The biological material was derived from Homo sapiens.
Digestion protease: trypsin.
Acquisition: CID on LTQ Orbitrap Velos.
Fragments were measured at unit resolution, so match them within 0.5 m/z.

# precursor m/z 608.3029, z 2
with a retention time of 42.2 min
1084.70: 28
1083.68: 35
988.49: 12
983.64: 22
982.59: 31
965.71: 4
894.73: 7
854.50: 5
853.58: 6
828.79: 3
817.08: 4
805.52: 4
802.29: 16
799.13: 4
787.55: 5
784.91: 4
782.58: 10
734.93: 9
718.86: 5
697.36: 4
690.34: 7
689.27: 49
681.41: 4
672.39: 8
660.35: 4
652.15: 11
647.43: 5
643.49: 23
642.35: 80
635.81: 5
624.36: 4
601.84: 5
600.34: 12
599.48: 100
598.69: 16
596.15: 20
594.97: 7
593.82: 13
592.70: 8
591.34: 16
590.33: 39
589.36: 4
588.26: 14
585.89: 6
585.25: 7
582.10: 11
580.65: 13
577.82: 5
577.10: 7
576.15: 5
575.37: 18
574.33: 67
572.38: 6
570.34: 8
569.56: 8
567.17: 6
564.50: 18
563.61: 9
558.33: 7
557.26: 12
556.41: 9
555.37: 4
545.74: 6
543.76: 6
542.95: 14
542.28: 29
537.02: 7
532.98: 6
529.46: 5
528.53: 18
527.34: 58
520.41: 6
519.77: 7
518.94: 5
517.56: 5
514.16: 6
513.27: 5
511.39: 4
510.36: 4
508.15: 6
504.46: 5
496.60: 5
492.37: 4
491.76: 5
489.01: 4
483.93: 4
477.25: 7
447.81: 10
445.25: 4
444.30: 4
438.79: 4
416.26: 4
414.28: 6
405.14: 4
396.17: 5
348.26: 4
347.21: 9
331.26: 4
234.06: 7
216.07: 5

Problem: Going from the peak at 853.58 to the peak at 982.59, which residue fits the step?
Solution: A residue mass of 129.04, that of glutamate (E), matches the observed gap of 129.01.

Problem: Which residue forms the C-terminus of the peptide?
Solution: N, asparagine.

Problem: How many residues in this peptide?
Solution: Peptide length = 10 residues.

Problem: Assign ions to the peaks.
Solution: prec-H2O++ (599.48), b5+ (642.35), y5+ (574.33), b4+ (527.34), y6+ (689.27), b9+ (1083.68), b8+ (982.59), b9++ (542.28), b9+ isotope (1084.70), b5+ isotope (643.49), b8+ isotope (983.64), b4+ isotope (528.53), y5+ isotope (575.37), y7+ (802.29), y5-NH3+ (557.26), y8+ (988.49), y2+ (234.06), y4+ (477.25), y6+ isotope (690.34), b7+ (853.58), b3+ (414.28), b3-H2O+ (396.17), y2-H2O+ (216.07), b5-H2O+ (624.36), b4-NH3+ (510.36)

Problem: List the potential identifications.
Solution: KVWLDPNETN, confident, 99%

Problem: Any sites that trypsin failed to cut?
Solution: Missed sites: 1, after K1.

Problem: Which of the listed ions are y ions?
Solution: y2, y4, y5, y6, y7 and y8.

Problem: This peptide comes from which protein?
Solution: Large ribosomal subunit protein eL19 (RPL19, P84098), residues 21 to 30.

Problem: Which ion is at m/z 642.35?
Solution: For m/z 642.35, the assignment is b5+: the first 5 residues (KVWLD), charge 1+.